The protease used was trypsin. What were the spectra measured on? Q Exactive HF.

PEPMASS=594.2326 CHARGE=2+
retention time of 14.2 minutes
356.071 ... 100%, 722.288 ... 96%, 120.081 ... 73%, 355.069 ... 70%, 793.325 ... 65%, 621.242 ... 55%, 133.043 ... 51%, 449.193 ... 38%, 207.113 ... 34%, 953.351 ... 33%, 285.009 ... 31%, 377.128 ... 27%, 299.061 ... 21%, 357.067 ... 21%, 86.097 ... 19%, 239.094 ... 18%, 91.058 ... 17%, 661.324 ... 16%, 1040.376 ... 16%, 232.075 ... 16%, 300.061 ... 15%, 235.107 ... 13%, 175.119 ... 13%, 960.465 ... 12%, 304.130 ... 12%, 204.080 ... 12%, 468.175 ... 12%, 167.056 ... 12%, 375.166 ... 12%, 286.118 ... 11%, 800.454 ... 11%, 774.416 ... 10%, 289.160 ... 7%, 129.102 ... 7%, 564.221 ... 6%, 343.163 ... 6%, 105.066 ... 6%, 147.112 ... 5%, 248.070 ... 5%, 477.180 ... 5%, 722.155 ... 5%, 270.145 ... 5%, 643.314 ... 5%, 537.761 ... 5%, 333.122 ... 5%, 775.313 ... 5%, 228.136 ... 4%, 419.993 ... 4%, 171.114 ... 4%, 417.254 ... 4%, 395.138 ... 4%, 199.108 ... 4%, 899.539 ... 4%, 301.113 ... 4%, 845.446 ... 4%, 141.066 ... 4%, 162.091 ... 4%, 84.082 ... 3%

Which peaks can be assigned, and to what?
722.288 (y7) | 120.081 (Imm-F) | 793.325 (y8) | 621.242 (y6) | 133.043 (Imm-C(cam)) | 449.193 (y4) | 207.113 (a2) | 953.351 (y9) | 377.128 (b3-H2O) | 1040.376 (y10) | 232.075 (internal C[Carbamidomethyl]A) | 235.107 (b2) | 175.119 (y1) | 204.080 (internal C[Carbamidomethyl]A-CO) | 468.175 (y9-H2O++) | 289.160 (y3) | 564.221 (y5) | 248.070 (internal SC[Carbamidomethyl]) | 477.180 (y9++) | 333.122 (internal C[Carbamidomethyl]AT) | 775.313 (y8-H2O) | 395.138 (b3)

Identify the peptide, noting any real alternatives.
1) FSC[Carbamidomethyl]ATGDC[Carbamidomethyl]GGR - almost certain

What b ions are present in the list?
b2 and b3.

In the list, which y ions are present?
y1, y3, y4, y5, y6, y7, y8, y9 and y10.

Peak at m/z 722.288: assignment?
The signal at m/z 722.288 is annotated y7: the last 7 residues (TGDCGGR), charge 1+.